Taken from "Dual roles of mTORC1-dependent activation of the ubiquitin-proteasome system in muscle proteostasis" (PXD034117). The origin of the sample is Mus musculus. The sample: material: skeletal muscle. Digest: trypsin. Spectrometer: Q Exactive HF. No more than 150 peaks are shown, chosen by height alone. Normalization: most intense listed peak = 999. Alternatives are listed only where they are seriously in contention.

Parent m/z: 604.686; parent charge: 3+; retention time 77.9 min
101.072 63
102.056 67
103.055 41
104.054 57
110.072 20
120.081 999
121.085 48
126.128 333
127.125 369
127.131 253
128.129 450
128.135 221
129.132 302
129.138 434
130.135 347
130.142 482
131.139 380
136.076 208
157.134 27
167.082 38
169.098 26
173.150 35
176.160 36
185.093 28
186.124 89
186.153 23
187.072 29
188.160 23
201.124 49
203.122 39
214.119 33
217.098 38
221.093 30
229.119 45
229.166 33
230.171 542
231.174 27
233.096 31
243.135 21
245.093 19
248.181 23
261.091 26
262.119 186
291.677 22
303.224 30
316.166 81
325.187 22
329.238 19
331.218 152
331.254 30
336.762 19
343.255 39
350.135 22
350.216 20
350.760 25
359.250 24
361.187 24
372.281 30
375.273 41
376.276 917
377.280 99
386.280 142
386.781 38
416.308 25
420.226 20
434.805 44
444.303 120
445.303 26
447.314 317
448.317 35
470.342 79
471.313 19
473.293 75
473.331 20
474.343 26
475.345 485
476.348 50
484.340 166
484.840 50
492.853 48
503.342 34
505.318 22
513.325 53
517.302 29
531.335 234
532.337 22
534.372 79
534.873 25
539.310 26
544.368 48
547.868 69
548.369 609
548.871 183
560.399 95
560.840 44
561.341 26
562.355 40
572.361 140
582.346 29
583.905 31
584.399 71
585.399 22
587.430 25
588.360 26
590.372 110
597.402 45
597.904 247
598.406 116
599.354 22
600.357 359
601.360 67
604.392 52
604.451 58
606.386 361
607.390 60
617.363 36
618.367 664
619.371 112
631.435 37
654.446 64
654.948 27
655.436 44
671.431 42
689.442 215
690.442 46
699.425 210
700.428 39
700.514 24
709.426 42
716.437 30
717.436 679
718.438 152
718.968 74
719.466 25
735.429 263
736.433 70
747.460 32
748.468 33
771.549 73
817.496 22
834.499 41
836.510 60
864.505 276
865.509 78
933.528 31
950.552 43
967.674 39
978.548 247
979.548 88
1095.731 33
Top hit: [TMT6plex]-TLSSVFNVEMVK[TMT6plex]
Estimated confidence: 0.99
PTMs: a TMT 6/10/11-plex tag on the N-terminus and a TMT 6/10/11-plex tag on K12; Formula: C76[13C]8H140N16[15N]2O23S; Theoretical neutral mass: 1811.0269 Da; Intensity explained: 71%; Protein's organism: Mus musculus
Peaks accounted for: 102.056: Imm-E; 104.054: Imm-M; 120.081: Imm-F; 121.085: Imm-F isotope; 126.128: reporter ion; 127.125: reporter ion; 127.131: reporter ion; 128.129: reporter ion; 128.135: reporter ion; 129.132: reporter ion; 129.138: reporter ion; 130.135: reporter ion; 130.142: reporter ion; 131.139: reporter ion; 186.124: int NV-CO; 201.124: int LS; 214.119: int NV; 229.119: int VE; 230.171: tag ion; 231.174: tag ion isotope; 233.096: int EM-CO; 261.091: int EM; 262.119: int FN; 303.224: a1; 331.218: b1; 359.250: y1-NH3; 361.187: int VFN; 376.276: y1; 377.280: y1 isotope; 416.308: a2; 444.303: b2; 445.303: b2 isotope; 475.345: y2; 476.348: y2 isotope; 503.342: a3; 513.325: b3-H2O; 531.335: b3; 532.337: b3 isotope; 590.372: a4; 600.357: b4-H2O; 601.360: b4-H2O isotope; 606.386: y3; 607.390: y3 isotope; 618.367: b4; 619.371: b4 isotope; 689.442: a5; 690.442: a5 isotope; 699.425: b5-H2O; 700.428: b5-H2O isotope; 717.436: b5; 718.438: b5 isotope; 735.429: y4; 736.433: y4 isotope; 834.499: y5; 836.510: a6; 864.505: b6; 865.509: b6 isotope; 950.552: a7; 978.548: b7; 979.548: b7 isotope
Likely co-fragmented peptide: [TMT6plex]-K[TMT6plex]LAPVQVLEYGEAIAK[TMT6plex] [z=4] - 447.314: y2; 560.399: y3; 631.435: y4; 700.514: b2; 771.549: b3; 817.496: y6; 967.674: b5; 1095.731: b6